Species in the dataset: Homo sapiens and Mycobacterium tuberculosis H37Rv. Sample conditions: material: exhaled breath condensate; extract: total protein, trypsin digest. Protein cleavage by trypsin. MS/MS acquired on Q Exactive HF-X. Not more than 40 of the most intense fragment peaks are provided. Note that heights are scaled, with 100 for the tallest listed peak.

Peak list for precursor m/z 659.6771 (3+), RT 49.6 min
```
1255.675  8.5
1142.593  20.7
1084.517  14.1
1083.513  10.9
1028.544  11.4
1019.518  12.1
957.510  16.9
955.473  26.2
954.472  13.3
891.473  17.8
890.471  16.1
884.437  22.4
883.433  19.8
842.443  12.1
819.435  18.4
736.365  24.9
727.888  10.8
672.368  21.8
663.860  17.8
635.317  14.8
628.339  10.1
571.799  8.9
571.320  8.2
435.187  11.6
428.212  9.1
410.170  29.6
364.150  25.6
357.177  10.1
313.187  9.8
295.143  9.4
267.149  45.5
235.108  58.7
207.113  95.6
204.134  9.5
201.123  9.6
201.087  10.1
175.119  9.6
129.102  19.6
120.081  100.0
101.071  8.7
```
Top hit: FFDLQAINAGGSRPEGIGK
Est. probability: 99%
Elemental formula: C88H137N25O27
Theoretical neutral mass: 1976.0116 Da
Protein match: Probable fatty oxidation protein FadB (fadB, O53872)
Protein's organism: Mycobacterium tuberculosis
Precursor neutral mass: 1976.009 Da
Termini: one end was not made by the enzyme
Residues the ladder does not order: G10-I17, G18-K19
Fragment assignments:
  204.134 y2
  957.510 y10
  1028.544 y11
  1142.593 y12
  571.799 y12(2+)
  1255.675 y13
  628.339 y13(2+)
  663.860 y14(2+)
  727.888 y15(2+)
  295.143 b2
  410.170 b3
  129.102 y1-H2O
  267.149 a2
  313.187 internal LQA
  357.177 internal DLQ
  428.212 internal DLQA
  101.071 imm Q
  120.081 imm F